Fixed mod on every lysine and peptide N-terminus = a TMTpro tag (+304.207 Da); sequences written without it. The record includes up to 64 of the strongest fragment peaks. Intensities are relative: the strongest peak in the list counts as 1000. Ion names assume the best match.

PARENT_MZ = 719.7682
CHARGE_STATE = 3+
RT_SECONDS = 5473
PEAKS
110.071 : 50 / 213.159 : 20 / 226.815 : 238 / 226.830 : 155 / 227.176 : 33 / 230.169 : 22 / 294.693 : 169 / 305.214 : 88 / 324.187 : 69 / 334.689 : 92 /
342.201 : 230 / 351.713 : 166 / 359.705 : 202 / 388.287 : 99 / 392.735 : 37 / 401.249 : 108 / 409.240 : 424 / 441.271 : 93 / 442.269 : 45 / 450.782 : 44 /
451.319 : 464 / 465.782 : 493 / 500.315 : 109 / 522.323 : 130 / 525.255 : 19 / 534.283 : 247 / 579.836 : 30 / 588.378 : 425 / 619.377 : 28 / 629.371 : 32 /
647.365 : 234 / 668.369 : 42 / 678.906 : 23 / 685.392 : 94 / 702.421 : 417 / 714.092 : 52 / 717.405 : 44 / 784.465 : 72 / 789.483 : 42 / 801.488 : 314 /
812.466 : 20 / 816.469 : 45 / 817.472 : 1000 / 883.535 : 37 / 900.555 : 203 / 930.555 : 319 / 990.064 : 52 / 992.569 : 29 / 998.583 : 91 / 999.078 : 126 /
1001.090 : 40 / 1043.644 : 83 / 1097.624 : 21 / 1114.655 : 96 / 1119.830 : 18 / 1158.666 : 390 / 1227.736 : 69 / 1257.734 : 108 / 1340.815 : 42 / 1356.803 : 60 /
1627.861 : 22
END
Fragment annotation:
- y1 +K, 451.319
- y2 +H, 588.378
- y2^2+, 294.693
- y3 +N, 702.421
- y3^2+, 351.713
- y4 +V, 801.488
- y4^2+, 401.249
- y5 +V, 900.555
- y5^2+, 450.782
- y6^2+ +V, 500.315
- y7 +D, 1114.655
- y8 +L, 1227.736
- y9 +L, 1340.815
- b2 +ND, 534.283
- b3 +I, 647.365
- b5 +AV, 817.472
- b6 +L, 930.555
- b7 +L, 1043.644
- b8 +D, 1158.666
- b9 +V, 1257.734
- b10 +V, 1356.803
- y3-NH3, 685.392
- y4-NH3, 784.465
- y4-NH3^2+, 392.735
- y5-NH3, 883.535
- y5-NH3^2+, 442.269
- y7-NH3, 1097.624
- a3, 619.377
- a5, 789.483
- precursor-NH3^3+, 714.092
- internal-VL, 213.159
- internal-LL, 227.176
- internal-LLD, 342.201
- internal-VLLD, 441.271
- H immonium, 110.071
- intact tag, 305.214
Best match: NDIAVLLDVVVNHK (confidence 0.99)
PTMs: only the fixed ones; Theoretical neutral mass: 2156.2814 Da; Precursor mass error: +0.6 ppm

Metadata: Cleavage enzyme: trypsin. Analysis was carried out on Orbitrap Fusion Lumos.